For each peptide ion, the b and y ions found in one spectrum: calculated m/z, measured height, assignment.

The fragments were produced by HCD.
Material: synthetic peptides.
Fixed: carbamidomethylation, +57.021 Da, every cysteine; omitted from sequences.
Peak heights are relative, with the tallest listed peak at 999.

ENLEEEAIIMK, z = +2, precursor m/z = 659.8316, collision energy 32
1189.613=20 y10
1075.570=320 y9
962.486=779 y8
928.426=10 b8
833.444=999 y7
744.305=30 b6
704.401=480 y6
595.310=40 y10++
575.359=370 y5
538.289=80 y9++
504.321=260 y4
486.219=40 b4
391.237=769 y3
357.177=180 b3
278.153=729 y2
244.093=919 b2
147.113=380 y1

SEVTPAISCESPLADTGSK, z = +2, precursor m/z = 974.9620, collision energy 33
1633.774=40 y16
1532.726=519 y15
1435.673=90 y14
1364.636=220 y13
1251.552=999 y12
1164.520=270 y11
1004.490=180 y10
875.447=390 y9
817.391=170 y16++
788.415=609 y8
766.867=739 y15++
698.372=70 b7
691.362=30 y7
682.822=20 y13++
585.288=120 b6
582.764=10 y11++
578.278=200 y6
514.251=10 b5
507.241=190 y5
417.198=410 b4
392.214=320 y4
316.150=370 b3
291.166=80 y3
234.145=30 y2
217.082=739 b2
147.113=20 y1

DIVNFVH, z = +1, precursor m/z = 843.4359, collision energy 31
615.325=100 y5
589.298=719 b5
516.257=260 y4
442.230=699 b4
402.214=200 y3
328.187=440 b3
255.145=549 y2
229.118=410 b2
156.077=999 y1

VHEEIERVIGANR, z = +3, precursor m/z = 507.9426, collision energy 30
711.876=110 y12++
643.347=999 y11++
629.373=20 y6
578.825=180 y10++
530.305=20 y5
514.304=70 y9++
457.762=10 y8++
447.227=20 b7++
417.220=40 y4
393.241=30 y7++
366.177=40 b3
237.135=200 b2
175.119=20 y1

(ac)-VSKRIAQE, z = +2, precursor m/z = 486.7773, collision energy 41
831.468=999 y7
825.494=60 b7
744.436=180 y6
697.436=150 b6
626.398=90 b5
616.341=230 y5
513.314=310 b4
416.238=70 y7++
413.251=20 b7++
357.213=10 b3
349.221=10 b6++
347.156=20 y3
276.119=30 y2
257.161=70 b4++
229.118=20 b2
148.060=270 y1

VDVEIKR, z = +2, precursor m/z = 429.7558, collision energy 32
759.436=999 y6
644.409=819 y5
545.341=829 y4
416.298=400 y3
380.222=220 y6++
322.708=200 y5++
314.171=50 b3
303.214=140 y2
273.174=30 y4++
215.103=410 b2
175.119=719 y1

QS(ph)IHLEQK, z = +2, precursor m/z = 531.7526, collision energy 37
767.441=100 y6
654.357=629 y5
517.298=879 y4
404.214=500 y3
384.224=70 y6++
327.682=689 y5++
275.171=559 y2
259.153=110 y4++
147.113=999 y1

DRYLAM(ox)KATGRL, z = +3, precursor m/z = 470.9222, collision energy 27
766.355=312 b6
645.404=312 y6
619.320=500 b5
548.283=187 b4
517.309=999 y5
483.247=250 b8++
446.272=687 y4
396.723=62 y7++
345.224=125 y3
323.206=187 y6++